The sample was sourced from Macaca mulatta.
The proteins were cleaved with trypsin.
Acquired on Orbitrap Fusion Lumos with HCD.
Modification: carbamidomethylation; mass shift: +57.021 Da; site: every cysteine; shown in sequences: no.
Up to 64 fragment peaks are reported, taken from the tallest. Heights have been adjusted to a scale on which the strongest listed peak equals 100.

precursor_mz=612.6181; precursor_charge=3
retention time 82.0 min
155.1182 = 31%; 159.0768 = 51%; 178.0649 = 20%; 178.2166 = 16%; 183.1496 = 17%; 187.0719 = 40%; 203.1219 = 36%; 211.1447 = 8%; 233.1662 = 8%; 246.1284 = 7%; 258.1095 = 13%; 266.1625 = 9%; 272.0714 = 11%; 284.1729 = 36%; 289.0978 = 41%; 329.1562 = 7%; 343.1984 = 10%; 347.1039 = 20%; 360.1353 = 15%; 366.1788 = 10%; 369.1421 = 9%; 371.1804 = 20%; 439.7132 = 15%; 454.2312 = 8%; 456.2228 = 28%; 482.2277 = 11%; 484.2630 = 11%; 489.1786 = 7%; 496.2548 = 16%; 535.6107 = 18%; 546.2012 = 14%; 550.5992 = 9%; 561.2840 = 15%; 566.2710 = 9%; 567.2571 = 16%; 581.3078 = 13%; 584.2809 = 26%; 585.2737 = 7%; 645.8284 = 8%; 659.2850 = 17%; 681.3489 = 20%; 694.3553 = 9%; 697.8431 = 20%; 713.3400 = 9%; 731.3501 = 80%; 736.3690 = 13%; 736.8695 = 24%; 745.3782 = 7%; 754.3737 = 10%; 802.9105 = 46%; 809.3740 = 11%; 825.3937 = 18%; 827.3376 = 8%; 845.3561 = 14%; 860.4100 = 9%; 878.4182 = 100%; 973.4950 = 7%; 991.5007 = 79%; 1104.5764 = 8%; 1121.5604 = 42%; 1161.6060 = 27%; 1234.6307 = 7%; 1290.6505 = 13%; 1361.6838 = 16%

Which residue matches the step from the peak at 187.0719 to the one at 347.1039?
The gap equals 160.0320 and corresponds to cysteine (C) with carbamidomethylation, which has a residue mass of 160.0306.

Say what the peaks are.
a2 (159.0768) | b2 (187.0719) | int(AEG) (258.1095) | y2-H2O (266.1625) | y2 (284.1729) | int(CQ) (289.0978) | b3 (347.1039) | int(CQA) (360.1353) | y6++ (366.1788) | y7++ (439.7132) | y4 (456.2228) | int(ECQA) (489.1786) | y8++ (496.2548) | b5 (546.2012) | y14+++ (550.5992) | y5-H2O (566.2710) | y5-NH3 (567.2571) | y10++ (581.3078) | y5 (584.2809) | y11++ (645.8284) | y12++ (681.3489) | y6-H2O (713.3400) | y6 (731.3501) | y13-H2O++ (736.3690) | y13-NH3++ (736.8695) | y13++ (745.3782) | y14++ (825.3937) | b8-H2O (827.3376) | b8 (845.3561) | y7-H2O (860.4100) | y7 (878.4182) | y8-H2O (973.4950) | y8 (991.5007) | y10 (1161.6060) | y11 (1290.6505) | y12 (1361.6838)

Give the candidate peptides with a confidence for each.
1. GECQAEGILFFQGDHK [99%]